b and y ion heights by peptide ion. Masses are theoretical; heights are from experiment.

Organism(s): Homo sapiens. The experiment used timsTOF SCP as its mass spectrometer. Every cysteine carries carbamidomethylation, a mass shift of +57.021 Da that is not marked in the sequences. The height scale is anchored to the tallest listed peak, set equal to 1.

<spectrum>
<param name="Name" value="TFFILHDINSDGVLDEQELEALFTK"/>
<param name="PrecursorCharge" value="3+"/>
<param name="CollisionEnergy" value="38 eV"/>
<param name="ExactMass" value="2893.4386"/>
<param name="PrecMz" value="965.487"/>
<mz>395.229 396.192 508.313 509.276 551.290 579.350 680.830 708.393 730.364 759.419 786.906 821.477 950.519 1078.578 1158.555 1207.620 1323.668</mz>
<intensity>0.716 0.506 0.395 0.463 0.253 0.574 0.710 0.136 1.000 0.185 0.710 0.210 0.414 0.228 0.401 0.389 0.605</intensity>
<ion>"y3" "b3" "y4" "b4" "b9^2" "y5" "b12^2" "y6" "b13^2" "b6" "b14^2" "y7" "y8" "y9" "b20^2" "y10" "y23^2"</ion>
</spectrum>

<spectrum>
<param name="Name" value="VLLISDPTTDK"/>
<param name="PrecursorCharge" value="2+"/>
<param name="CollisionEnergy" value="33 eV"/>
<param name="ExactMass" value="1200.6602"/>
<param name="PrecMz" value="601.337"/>
<mz>213.160 326.244 363.187 439.328 464.235 526.360 561.288 641.387 676.315 763.347 876.431 989.515 1102.599</mz>
<intensity>0.245 0.539 0.276 0.217 0.356 0.137 1.000 0.253 0.492 0.830 0.660 0.124 0.227</intensity>
<ion>"b2" "b3" "y3" "b4" "y4" "b5" "y5" "b6" "y6" "y7" "y8" "y9" "y10"</ion>
</spectrum>

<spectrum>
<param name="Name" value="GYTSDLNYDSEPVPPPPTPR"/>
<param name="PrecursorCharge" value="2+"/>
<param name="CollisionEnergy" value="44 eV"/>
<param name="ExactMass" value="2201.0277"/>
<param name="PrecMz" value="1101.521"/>
<mz>664.378 751.326 761.430 957.552 1441.612</mz>
<intensity>0.750 1.000 0.761 0.435 0.652</intensity>
<ion>"y6" "b7" "y7" "y9" "b13"</ion>
</spectrum>

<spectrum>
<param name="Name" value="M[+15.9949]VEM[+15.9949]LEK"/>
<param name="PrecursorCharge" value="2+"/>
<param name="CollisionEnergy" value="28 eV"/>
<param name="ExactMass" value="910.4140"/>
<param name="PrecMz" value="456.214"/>
<mz>276.155 376.154 389.239 523.189 536.275 636.273 665.317 764.386</mz>
<intensity>0.839 0.804 0.929 0.902 0.375 0.794 1.000 0.366</intensity>
<ion>"y2" "b3" "y3" "b4" "y4" "b5" "y5" "y6"</ion>
</spectrum>

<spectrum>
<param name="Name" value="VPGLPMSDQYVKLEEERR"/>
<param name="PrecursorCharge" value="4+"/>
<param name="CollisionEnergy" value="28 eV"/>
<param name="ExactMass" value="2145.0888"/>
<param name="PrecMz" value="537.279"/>
<mz>230.635 331.220 359.678 367.234 464.287 480.267 529.801 611.333 675.362 732.876 776.392 797.386 841.912 890.438 925.445 946.980</mz>
<intensity>0.330 0.309 0.452 0.613 0.348 1.000 0.096 0.504 0.461 0.474 0.448 0.226 0.565 0.926 0.117 0.339</intensity>
<ion>"y3^2" "y2" "y5^2" "b4" "b5" "y7^2" "y8^2" "y9^2" "y10^2" "y11^2" "y12^2" "b8" "y13^2" "y14^2" "b9" "y15^2"</ion>
</spectrum>